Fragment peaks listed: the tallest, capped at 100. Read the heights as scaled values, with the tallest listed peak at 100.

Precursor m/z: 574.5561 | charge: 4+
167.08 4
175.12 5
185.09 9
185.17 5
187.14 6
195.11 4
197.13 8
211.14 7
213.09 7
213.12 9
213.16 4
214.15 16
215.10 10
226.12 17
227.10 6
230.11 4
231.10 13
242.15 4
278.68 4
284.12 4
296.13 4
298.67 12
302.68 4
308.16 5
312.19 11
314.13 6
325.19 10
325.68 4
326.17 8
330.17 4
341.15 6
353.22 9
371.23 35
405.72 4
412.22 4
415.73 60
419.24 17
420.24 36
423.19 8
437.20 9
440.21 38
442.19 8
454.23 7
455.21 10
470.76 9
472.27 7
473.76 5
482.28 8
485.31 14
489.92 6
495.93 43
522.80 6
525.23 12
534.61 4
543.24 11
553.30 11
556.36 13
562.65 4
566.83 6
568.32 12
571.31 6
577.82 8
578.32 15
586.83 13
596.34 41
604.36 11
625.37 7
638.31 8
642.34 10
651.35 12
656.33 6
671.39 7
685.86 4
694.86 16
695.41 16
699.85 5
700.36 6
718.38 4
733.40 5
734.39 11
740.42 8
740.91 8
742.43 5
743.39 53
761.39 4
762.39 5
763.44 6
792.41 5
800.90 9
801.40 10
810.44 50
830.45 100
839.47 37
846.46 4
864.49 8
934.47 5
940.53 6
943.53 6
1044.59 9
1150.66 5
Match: KIEPQVDPSEQTIPEGKPFR (0.99)
PTMs: none; Formula: C102H163N27O33; Theoretical neutral mass: 2294.1907 Da; Error: +2.0 ppm; Intensity explained: 64%; Protein: Basement membrane-specific heparan sulfate proteoglycan core protein (WBGene00099475, A0A8R1YA67); Location: 2439-2458; Species: Pristionchus pacificus
Peaks accounted for: 167.08 [internal PS-H2O] | 175.12 [y(1)] | 185.09 [internal PS] | 211.14 [internal IP] | 213.09 [internal DP] | 215.10 [internal VD] | 226.12 [internal PQ] | 227.10 [internal EP] | 230.11 [internal QT] | 284.12 [internal PEG] | 296.13 [internal PSE-H2O] | 298.67 [b(5)²⁺] | 302.68 [y(5)²⁺] | 312.19 [internal TIP] | 314.13 [internal PSE] | 325.19 [internal PQV] | 353.22 [b(3)-H2O] | 371.23 [b(3)] | 405.72 [b(7)²⁺] | 412.22 [internal PEGK] | 415.73 [y(7)²⁺] | 419.24 [y(3)] | 440.21 [internal PQVD] | 442.19 [internal PSEQ] | 454.23 [internal EPQV] | 472.27 [y(8)²⁺] | 495.93 [y(13)³⁺] | 522.80 [y(9)²⁺] | 543.24 [internal PSEQT] | 577.82 [y(10)-H2O²⁺] | 578.32 [y(10)-NH3²⁺] | 586.83 [y(10)²⁺] | 596.34 [b(5)] | 604.36 [y(5)] | 651.35 [y(11)²⁺] | 656.33 [internal PSEQTI] | 685.86 [y(12)-H2O²⁺] | 694.86 [y(12)²⁺] | 695.41 [b(6)] | 733.40 [y(6)] | 734.39 [y(13)-H2O²⁺] | 743.39 [y(13)²⁺] | 800.90 [y(14)²⁺] | 801.40 [y(14)²⁺+i] | 810.44 [b(7)] | 830.45 [y(7)] | 943.53 [y(8)] | 1044.59 [y(9)]
Probable co-eluting peptide: QITEVPLTPADGPVRK, charge 3, m/z 574.33; its peaks: 242.15 [b(2)] | 556.36 [y(5)] | 571.31 [b(5)] | 671.39 [y(6)] | 742.43 [y(7)] | 839.47 [y(8)] | 940.53 [y(9)] | 1150.66 [y(11)]

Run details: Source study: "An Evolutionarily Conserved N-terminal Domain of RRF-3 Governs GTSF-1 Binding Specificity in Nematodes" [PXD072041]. Species listed for the study: Caenorhabditis briggsae and Pristionchus pacificus. Experimental condition: material: whole animals (gravid adults); genotype: wild type; treatment: IgG control (rabbit IgG); time: adult; extract: immunoprecipitation. The digestion used trypsin. The instrument in this experiment was Q Exactive Plus; ions were fragmented by HCD.